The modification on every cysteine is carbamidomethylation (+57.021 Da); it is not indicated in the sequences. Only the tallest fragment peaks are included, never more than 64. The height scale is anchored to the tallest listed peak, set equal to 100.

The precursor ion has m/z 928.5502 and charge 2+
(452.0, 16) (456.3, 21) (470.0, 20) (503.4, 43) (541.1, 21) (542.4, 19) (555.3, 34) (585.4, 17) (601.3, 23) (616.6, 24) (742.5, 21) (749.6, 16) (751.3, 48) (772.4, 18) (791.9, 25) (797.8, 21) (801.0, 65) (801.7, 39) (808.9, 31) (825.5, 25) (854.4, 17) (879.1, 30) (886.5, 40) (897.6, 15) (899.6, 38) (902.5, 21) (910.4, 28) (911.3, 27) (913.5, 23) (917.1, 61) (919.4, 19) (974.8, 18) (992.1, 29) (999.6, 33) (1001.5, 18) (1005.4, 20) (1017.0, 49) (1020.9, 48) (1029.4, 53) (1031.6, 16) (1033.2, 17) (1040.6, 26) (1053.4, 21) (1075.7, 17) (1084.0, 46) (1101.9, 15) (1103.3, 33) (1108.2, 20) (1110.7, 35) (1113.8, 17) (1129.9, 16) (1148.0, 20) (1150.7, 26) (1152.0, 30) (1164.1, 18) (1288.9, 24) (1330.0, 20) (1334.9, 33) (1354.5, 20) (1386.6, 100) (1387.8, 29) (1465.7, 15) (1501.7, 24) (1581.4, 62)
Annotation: 503.4 [y4]; 899.6 [y8]; 1129.9 [y10]; 1386.6 [y13]; 1501.7 [y14]; 751.3 [y14 2+]; 801.0 [y15 2+]; 879.1 [y17 2+]; 470.0 [b5]; 452.0 [b5-H2O]; 919.4 [precursor-H2O 2+]; 1387.8 [y13 M+1]
Peptide call: VGVVDGSLTELVAILDKK (firm)
Modifications: none
Theoretical neutral mass: 1855.0666 Da
Precursor mass error: +10.3 ppm
Intensity explained: 24%
Bond coverage: 7 of 17
Protein: Glyceraldehyde-3-phosphate dehydrogenase (gapB, F9UM10)
Protein's organism: Lactiplantibacillus plantarum
Observed mass: 1855.086 Da
Order taken from the database: G2-V3, G6-L8, T9-E10, L11-I14, L15-K18

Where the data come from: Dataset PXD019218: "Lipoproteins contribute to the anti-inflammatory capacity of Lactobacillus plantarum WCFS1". Sample organism: Lactiplantibacillus plantarum WCFS1. Experimental condition: strain: WCFS1; material: culture supernatant proteins; medium: chemically defined medium; extract: TCA precipitation, SDS-PAGE gel slices; genotype: lgt deletion mutant; fraction: gel slice 5. Cleaved with trypsin. How were the spectra acquired? On LTQ Orbitrap, using CID. Low-resolution MS/MS; allow 0.5 m/z on fragment masses.